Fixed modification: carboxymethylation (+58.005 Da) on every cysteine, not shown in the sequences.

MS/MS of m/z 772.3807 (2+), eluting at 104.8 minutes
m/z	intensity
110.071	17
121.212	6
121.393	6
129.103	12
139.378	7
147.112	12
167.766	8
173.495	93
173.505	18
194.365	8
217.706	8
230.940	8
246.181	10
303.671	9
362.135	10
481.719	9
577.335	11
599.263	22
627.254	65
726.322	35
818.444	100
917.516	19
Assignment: (fo)-FADQHVPGSPFSVK
Posterior probability: 0.40
Next best: none found
Precursor neutral mass: 1542.747 Da
Annotated peaks:
- imm H, 110.071
- y1-18, 129.103
- y1, 147.112
- y2, 246.181
- b3, 362.135
- y5, 577.335
- b5, 627.254
- b6, 726.322
- y8, 818.444
- y9, 917.516

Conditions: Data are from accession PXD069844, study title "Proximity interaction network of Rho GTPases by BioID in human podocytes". The sample is from Homo sapiens. Sample details: material: immortalized podocytes, streptavidin pulldown. Peptides were produced with trypsin as the protease. Spectra from Orbitrap Fusion.